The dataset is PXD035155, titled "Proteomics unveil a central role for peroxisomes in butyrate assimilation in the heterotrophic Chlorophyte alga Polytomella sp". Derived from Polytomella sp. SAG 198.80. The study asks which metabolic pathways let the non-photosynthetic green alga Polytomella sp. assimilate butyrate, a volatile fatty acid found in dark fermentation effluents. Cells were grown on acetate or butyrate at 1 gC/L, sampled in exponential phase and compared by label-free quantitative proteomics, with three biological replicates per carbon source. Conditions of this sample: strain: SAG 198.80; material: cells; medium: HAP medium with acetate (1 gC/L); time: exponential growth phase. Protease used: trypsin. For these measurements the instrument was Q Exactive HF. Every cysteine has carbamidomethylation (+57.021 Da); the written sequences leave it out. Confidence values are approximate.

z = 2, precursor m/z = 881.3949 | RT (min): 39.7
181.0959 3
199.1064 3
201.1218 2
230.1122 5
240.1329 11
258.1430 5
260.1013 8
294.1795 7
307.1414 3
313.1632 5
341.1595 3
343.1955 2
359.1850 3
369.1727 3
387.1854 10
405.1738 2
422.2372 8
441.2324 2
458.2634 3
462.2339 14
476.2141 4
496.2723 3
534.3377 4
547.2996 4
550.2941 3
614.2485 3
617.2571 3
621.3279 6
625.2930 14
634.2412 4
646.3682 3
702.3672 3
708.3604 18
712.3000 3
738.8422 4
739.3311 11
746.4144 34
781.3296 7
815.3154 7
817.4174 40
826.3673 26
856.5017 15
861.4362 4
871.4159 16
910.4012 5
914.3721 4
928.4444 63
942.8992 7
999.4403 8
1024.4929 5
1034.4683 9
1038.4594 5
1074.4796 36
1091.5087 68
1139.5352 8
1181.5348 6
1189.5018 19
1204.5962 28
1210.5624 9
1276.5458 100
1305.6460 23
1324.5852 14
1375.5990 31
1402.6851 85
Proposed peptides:
* GSLEVSDFTSNYWEK - 0.99
PTMs: none
Molecular formula: C79H112N18O28
Calculated mass: 1760.7893 Da
Mass error: -8.0 ppm
Share of listed intensity explained: 33%
Residues whose order the peaks leave open: G1-L3, F8-T9, W13-K15
Fragment assignments: b3-H2O 240.1329, b3 258.1430, b4-H2O 369.1727, b4 387.1854, y3 462.2339, y4 625.2930, y5 739.3311, y6 826.3673, y7-NH3 910.4012, y8 1074.4796, y9 1189.5018, y10 1276.5458, y11 1375.5990